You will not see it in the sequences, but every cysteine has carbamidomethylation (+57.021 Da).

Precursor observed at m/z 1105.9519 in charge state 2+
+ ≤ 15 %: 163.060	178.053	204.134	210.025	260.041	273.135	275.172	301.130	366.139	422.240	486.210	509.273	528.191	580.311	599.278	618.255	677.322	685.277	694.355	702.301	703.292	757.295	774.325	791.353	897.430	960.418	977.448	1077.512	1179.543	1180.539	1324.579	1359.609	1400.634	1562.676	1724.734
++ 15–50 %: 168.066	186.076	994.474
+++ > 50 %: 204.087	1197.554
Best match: NWN(+1216.42)ASFAGK (confidence 0.90)
Modified residues: an N-glycan of composition HexNAc2Hex5 on N3; Monoisotopic mass: 2209.8897 Da; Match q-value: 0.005; Species: Homo sapiens; Neutral mass: 2209.889 Da
What each peak is: ox HexNAc-2H2O 168.066, ox HexNAc-H2O 186.076, ox HexNAc 204.087, y2 204.134, a2 273.135, y3 275.172, b2 301.130, ox HexHexNAc 366.139, y4 422.240, b4 486.210, y5 509.273, ox Hex2HexNAc 528.191, y6 580.311, Y1(2+) 599.278, y7-17 677.322, y7 694.355, b6-18 702.301, b6-17 703.292, b7-17 774.325, b7 791.353, Y0 994.474, Y1 1197.554, Y2 1400.634, Y3 1562.676, Y4 1724.734

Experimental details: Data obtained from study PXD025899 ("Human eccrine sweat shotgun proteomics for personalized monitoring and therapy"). Material from Homo sapiens was analysed. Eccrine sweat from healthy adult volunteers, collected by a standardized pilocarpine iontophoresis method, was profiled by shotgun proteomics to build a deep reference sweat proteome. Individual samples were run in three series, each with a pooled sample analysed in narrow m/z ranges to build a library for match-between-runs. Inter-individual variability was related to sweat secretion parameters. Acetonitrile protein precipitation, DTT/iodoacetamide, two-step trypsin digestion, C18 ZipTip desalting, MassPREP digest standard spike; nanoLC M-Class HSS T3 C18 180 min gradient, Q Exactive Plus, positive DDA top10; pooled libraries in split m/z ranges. Sample details: run type: pooled QC. The peptides result from digestion with trypsin. Note that the data were acquired on Q Exactive Plus with HCD fragmentation.